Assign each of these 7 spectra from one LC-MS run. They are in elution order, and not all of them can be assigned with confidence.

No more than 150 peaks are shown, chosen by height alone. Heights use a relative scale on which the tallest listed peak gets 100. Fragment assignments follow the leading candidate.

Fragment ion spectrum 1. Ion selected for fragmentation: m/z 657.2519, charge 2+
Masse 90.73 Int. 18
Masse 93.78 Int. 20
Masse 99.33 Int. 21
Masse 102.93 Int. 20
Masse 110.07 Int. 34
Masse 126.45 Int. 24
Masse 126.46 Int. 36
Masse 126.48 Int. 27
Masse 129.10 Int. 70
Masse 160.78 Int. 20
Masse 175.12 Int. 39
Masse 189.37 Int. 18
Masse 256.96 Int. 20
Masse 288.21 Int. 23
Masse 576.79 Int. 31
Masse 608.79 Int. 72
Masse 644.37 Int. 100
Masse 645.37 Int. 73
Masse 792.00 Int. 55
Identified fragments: -
Candidates: no reliable match
Observed mass: 1312.489 Da

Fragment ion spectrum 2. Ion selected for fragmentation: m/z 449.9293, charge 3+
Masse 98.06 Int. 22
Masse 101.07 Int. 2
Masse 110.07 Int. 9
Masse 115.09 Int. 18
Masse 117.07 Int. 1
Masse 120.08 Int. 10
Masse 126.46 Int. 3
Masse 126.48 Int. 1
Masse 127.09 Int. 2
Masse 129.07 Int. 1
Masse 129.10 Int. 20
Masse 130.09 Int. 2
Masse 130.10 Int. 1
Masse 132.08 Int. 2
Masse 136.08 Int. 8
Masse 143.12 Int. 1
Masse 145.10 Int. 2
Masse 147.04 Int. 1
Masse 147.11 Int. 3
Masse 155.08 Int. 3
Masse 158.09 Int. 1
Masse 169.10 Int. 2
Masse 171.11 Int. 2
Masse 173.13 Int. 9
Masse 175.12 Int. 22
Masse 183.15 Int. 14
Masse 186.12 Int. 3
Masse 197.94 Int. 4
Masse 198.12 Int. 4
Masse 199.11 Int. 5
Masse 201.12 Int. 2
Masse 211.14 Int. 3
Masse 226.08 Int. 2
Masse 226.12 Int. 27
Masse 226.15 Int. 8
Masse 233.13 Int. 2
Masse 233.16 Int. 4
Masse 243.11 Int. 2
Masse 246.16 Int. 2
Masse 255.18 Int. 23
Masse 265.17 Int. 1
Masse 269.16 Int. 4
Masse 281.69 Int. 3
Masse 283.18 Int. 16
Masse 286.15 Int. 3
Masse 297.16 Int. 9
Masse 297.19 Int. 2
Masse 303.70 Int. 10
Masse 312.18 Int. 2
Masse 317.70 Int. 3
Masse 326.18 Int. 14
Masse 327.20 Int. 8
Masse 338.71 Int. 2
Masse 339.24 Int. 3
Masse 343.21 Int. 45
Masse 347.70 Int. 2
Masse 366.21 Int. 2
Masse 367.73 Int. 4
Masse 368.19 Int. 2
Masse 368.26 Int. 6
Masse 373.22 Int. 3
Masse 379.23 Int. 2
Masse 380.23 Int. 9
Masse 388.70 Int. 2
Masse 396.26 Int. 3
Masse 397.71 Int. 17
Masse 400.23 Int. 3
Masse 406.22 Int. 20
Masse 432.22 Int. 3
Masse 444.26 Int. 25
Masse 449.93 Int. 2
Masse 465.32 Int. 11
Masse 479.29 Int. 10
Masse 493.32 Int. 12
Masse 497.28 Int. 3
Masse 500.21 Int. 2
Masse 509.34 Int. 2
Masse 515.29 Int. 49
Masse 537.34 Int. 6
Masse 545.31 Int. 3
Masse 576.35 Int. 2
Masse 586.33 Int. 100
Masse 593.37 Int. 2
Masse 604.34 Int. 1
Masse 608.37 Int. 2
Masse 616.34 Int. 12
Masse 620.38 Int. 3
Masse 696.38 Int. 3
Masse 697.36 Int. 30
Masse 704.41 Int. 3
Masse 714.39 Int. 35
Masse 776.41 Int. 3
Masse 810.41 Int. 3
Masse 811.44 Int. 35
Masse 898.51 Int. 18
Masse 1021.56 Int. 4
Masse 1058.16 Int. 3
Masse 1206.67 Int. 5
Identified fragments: -
Candidates: unassigned
Observed mass: 1346.766 Da

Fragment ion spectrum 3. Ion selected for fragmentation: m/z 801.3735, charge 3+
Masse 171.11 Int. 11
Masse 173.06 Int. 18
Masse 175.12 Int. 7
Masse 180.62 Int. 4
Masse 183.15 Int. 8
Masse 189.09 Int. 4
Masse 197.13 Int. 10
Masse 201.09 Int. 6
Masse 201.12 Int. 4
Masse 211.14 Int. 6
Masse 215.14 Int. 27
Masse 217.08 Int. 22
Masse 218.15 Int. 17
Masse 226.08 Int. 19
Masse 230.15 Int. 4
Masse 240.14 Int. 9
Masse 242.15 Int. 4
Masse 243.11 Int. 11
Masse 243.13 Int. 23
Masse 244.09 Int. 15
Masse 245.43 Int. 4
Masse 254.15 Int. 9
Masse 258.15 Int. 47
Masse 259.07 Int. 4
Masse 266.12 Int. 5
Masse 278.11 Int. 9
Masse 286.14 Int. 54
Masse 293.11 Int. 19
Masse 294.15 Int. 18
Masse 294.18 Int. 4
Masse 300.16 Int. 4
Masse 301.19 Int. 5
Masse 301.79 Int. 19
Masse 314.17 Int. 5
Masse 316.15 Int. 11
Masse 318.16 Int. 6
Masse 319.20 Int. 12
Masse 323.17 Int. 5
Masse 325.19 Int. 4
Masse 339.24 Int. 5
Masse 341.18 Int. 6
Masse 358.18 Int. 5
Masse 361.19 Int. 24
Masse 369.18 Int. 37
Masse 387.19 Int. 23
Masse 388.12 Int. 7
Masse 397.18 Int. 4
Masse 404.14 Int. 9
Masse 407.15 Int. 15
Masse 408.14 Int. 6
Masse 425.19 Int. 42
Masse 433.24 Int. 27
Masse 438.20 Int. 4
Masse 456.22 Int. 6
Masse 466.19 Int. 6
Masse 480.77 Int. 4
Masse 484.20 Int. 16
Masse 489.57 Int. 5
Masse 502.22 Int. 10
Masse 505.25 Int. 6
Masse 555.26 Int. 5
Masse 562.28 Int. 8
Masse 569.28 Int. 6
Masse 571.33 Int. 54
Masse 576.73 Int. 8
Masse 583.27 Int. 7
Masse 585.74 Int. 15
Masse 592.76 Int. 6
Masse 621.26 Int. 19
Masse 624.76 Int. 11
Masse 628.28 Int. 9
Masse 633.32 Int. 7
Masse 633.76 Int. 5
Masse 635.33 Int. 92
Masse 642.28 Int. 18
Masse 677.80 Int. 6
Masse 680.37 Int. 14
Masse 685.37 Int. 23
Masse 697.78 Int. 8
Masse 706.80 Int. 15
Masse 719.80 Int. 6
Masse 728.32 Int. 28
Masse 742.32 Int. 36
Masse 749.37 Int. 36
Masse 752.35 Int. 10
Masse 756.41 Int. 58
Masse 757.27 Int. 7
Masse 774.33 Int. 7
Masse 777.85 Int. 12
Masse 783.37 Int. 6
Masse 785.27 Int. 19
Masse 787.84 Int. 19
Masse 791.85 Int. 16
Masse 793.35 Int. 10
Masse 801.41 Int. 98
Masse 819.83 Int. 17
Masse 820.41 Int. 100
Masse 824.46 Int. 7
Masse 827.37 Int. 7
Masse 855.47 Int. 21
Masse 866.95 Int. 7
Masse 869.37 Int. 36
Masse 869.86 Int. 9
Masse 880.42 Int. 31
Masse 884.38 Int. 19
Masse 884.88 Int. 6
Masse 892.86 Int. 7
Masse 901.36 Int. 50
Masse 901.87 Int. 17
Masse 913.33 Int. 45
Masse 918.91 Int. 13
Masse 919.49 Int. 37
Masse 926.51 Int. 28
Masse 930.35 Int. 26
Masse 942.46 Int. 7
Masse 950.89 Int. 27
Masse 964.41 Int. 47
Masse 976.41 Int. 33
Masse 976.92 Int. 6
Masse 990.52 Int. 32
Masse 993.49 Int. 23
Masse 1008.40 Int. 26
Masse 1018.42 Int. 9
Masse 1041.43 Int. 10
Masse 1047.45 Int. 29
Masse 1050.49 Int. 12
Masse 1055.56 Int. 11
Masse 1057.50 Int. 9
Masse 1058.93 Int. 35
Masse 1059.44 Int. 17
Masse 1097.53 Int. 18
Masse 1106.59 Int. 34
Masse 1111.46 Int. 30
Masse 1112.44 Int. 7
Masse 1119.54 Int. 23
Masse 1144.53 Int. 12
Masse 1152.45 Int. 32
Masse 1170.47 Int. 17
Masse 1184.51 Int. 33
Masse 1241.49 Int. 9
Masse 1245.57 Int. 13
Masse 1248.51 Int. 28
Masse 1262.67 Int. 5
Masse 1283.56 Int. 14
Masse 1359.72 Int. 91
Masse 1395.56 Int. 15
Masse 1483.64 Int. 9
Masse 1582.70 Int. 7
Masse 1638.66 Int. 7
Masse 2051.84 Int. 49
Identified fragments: -
Candidates: not identified
Observed mass: 2401.099 Da

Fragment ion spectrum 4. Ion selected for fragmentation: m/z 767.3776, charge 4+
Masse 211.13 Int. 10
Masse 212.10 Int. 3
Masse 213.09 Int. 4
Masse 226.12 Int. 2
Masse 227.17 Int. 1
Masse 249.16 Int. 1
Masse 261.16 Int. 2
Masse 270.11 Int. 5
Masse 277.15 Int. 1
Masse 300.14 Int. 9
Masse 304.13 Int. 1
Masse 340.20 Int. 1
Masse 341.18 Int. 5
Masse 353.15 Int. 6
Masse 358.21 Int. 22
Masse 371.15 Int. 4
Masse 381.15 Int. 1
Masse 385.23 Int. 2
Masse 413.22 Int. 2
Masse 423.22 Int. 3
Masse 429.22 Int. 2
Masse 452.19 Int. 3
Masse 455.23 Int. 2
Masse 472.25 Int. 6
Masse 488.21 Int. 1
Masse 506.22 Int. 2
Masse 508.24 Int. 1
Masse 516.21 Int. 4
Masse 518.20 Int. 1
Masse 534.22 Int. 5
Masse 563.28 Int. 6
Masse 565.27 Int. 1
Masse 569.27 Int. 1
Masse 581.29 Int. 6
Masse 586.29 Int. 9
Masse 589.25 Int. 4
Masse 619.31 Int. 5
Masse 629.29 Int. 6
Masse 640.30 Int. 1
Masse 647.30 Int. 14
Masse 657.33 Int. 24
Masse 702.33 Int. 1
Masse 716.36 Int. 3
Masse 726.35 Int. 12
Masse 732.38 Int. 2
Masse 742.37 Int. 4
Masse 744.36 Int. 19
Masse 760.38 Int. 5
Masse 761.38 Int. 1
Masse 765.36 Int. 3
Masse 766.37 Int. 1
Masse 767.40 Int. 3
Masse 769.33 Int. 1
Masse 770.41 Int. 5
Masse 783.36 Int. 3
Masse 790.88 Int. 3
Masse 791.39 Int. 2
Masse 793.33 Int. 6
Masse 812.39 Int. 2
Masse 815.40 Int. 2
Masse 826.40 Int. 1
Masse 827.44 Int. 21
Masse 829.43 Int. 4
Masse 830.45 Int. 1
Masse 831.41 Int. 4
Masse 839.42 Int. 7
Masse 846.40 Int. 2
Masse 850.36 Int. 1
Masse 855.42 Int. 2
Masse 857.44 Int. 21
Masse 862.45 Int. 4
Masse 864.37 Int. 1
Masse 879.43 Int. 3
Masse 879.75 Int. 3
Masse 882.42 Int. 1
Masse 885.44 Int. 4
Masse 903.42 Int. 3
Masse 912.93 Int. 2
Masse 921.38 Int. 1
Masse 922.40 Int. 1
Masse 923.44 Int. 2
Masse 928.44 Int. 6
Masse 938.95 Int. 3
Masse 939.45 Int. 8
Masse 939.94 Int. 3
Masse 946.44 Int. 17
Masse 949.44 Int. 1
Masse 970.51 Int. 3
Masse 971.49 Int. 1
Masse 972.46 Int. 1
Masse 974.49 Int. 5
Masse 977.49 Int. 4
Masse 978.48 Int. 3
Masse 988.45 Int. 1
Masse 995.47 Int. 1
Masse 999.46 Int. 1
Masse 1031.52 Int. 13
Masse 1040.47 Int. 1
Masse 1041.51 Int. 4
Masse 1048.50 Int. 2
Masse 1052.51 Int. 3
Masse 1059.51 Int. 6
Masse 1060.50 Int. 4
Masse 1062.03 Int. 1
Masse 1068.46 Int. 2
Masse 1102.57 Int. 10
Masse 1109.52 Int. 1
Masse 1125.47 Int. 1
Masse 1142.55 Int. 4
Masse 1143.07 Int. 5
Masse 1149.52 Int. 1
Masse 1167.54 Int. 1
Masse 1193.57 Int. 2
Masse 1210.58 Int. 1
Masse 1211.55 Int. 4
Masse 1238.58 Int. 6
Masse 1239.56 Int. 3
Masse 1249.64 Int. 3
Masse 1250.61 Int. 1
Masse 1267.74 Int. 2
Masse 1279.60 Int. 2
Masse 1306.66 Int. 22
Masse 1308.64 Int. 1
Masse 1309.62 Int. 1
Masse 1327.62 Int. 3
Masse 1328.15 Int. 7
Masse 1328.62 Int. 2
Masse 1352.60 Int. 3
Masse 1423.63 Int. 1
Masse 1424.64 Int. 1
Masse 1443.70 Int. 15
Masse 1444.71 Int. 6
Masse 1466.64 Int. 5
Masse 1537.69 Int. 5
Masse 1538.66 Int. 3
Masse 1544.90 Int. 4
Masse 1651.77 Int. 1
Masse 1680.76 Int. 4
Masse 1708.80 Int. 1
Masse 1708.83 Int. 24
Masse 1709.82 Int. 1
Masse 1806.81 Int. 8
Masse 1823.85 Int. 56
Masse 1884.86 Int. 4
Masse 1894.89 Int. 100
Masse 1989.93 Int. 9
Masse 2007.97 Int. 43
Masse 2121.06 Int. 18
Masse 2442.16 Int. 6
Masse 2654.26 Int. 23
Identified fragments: -
Candidates: not identified
Observed mass: 3065.481 Da

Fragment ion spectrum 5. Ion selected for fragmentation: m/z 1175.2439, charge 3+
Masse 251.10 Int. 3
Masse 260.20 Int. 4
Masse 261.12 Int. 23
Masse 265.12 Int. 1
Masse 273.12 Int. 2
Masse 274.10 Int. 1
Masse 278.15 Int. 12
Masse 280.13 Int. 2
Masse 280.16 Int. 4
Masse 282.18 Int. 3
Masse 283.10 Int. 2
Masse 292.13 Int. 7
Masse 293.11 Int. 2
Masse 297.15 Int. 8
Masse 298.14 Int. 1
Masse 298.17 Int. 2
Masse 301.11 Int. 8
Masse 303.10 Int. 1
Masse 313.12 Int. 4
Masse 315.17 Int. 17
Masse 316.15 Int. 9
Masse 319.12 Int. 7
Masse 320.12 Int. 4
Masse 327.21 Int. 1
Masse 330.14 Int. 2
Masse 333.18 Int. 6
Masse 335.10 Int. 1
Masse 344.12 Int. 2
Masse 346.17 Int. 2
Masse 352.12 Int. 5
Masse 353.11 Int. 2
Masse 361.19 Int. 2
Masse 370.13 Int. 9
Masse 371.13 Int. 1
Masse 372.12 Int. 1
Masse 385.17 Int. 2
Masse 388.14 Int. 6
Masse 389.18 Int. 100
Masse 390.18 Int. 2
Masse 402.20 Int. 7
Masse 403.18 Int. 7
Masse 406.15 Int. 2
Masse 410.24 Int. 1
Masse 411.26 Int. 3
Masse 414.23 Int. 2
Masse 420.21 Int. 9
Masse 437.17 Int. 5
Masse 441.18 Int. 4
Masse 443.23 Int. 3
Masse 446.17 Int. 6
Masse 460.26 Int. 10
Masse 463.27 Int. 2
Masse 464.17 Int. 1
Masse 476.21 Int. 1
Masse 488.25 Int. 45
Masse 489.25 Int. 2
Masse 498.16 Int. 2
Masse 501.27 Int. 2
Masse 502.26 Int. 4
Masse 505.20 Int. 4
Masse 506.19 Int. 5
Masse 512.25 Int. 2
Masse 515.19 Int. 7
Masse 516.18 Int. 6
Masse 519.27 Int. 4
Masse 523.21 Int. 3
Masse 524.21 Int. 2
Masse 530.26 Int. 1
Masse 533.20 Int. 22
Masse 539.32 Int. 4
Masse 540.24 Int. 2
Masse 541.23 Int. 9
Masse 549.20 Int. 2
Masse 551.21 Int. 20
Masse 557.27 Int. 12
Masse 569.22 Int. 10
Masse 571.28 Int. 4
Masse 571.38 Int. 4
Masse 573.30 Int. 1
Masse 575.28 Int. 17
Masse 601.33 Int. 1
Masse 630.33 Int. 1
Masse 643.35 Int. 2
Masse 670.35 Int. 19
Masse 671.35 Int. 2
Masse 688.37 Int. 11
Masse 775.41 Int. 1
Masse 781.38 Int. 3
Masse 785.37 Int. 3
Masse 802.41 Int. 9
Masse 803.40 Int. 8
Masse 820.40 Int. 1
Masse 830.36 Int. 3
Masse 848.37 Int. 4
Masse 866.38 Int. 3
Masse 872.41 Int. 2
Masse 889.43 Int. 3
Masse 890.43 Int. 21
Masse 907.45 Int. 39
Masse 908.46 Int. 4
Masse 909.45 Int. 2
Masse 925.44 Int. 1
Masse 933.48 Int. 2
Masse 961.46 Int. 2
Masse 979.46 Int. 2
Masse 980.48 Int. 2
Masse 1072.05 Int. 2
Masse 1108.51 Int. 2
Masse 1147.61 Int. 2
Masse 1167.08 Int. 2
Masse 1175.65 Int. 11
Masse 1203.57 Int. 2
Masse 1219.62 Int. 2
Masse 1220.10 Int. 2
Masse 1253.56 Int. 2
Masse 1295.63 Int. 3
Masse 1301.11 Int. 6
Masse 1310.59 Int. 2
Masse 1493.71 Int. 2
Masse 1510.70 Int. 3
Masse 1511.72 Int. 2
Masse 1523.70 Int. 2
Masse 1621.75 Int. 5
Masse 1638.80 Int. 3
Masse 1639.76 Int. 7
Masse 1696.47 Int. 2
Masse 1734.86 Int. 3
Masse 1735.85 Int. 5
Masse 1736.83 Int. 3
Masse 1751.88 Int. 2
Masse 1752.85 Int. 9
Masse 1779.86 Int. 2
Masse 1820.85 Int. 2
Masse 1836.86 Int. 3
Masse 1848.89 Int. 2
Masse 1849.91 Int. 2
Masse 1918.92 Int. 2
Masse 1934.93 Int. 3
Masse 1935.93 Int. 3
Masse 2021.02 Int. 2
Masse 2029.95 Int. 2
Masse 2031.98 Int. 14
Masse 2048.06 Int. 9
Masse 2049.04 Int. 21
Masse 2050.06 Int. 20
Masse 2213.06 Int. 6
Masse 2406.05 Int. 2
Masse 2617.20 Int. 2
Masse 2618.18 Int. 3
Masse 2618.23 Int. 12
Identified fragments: -
Candidates: no reliable match
Observed mass: 3522.710 Da

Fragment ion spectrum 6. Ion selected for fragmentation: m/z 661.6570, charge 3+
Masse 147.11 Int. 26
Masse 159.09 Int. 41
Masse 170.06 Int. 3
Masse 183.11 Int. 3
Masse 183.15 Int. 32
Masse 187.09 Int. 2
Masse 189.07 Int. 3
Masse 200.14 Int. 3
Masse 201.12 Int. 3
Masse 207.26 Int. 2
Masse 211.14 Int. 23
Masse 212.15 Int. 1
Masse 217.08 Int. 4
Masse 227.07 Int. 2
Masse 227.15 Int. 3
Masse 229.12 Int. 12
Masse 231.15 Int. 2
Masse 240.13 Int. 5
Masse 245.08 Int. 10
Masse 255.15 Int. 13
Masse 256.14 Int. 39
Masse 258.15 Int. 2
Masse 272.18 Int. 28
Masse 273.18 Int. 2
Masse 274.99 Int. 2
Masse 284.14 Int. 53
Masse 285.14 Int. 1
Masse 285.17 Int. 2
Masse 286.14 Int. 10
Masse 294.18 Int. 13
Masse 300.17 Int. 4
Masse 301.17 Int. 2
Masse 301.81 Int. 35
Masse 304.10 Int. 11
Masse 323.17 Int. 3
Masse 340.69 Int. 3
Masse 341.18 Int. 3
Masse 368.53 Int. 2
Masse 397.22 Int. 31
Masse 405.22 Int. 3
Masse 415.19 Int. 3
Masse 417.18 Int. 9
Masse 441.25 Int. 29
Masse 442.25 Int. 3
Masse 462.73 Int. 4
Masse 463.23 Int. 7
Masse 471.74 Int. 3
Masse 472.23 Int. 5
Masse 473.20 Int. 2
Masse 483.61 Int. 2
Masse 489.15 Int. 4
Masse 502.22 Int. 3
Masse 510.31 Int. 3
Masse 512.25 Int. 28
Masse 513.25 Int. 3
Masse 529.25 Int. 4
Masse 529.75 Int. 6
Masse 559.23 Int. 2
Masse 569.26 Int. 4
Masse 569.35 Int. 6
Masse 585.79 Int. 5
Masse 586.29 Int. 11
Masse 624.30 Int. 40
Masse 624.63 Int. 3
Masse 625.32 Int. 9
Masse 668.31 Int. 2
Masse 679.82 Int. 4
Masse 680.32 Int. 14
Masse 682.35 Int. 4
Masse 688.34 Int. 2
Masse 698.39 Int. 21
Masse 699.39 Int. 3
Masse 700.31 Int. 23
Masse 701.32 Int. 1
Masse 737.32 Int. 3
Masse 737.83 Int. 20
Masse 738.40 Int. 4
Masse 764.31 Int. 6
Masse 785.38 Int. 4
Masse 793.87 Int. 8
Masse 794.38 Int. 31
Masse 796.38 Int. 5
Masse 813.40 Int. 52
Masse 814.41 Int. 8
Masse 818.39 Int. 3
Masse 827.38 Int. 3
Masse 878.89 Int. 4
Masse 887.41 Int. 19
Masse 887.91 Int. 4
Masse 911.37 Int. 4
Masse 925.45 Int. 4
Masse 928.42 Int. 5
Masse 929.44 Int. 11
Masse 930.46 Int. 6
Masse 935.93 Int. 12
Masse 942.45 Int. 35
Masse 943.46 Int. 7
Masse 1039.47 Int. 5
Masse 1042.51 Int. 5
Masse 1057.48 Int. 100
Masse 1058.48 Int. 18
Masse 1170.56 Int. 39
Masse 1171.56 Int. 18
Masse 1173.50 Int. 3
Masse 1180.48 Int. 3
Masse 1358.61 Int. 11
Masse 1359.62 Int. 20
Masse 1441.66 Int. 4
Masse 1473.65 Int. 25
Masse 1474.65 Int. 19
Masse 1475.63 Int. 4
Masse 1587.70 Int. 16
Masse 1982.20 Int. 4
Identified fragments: -
Candidates: unidentified
Observed mass: 1981.949 Da

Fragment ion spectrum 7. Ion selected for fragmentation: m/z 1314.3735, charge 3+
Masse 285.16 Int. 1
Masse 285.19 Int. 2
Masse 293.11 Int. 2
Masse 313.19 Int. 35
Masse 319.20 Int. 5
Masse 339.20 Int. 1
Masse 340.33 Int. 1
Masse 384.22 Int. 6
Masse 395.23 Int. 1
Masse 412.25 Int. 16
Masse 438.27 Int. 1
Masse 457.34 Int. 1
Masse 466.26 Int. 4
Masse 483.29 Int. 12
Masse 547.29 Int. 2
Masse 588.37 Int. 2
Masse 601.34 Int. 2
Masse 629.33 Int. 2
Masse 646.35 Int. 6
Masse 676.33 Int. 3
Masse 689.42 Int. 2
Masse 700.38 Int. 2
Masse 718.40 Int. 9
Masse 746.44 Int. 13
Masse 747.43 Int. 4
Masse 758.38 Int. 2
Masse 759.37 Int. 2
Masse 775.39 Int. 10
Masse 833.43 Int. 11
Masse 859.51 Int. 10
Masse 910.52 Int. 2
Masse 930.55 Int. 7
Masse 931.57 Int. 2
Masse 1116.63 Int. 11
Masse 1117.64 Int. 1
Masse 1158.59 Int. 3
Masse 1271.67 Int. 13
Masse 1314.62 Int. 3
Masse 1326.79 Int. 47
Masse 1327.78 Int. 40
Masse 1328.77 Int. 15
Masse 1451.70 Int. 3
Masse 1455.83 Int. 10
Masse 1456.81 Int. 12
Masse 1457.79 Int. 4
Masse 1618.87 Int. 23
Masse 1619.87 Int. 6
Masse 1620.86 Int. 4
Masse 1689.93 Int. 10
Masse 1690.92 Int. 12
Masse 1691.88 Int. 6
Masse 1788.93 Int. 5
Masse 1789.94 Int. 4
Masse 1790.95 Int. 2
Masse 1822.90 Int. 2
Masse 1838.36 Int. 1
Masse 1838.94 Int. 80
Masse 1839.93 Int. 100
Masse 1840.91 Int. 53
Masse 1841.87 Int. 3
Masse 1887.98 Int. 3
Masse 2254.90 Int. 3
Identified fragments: -
Candidates: none found
Observed mass: 3940.099 Da

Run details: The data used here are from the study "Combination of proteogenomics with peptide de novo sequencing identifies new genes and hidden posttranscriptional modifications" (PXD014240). Origin (species): Sordaria macrospora. Recorded for this sample: strain: R19027 (wild type); genotype: wild type; genome: PRJNA391581; material: mycelium; time: 7 days; medium: BMM liquid medium; method: trypsin digestion, pH 8. Digestion enzyme: trypsin.